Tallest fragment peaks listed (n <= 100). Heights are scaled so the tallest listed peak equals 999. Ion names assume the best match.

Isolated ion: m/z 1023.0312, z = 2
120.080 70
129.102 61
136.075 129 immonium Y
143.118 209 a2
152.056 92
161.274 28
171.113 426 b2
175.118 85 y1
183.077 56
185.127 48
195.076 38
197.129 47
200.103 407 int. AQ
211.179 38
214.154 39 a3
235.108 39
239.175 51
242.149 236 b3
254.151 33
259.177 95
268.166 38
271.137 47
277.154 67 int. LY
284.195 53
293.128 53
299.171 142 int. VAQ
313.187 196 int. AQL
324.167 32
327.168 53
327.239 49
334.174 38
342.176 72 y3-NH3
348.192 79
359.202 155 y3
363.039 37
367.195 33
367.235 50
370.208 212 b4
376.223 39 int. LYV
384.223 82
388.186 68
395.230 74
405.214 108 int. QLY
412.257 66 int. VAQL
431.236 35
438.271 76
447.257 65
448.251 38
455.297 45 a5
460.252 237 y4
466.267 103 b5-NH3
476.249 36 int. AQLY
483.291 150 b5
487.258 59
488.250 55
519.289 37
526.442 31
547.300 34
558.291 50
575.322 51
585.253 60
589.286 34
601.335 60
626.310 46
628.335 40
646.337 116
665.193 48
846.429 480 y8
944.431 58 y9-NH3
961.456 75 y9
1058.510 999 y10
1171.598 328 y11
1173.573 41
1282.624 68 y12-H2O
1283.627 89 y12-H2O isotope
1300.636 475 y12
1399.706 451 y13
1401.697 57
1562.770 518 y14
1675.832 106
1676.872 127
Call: AVAQLYVELPDSLGETPSR
Probability correct: 0.99
Modified residues: none
Calculated monoisotopic mass: 2044.0477 Da
Precursor error: +0.1 ppm
Matched intensity: 71%
Bond coverage: 13 of 18
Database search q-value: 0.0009
Protein match: Probable beta-glucosidase F (bglF, Q4WMU3)
Location: 780-798

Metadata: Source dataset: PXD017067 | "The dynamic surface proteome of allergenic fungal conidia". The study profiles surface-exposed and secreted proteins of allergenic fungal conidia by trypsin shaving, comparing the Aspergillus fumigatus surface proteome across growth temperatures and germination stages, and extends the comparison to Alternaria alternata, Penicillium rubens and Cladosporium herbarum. Recorded for this sample: strain: CEA10; material: resting conidia. Proteins were digested with trypsin. Instrument: Q Exactive.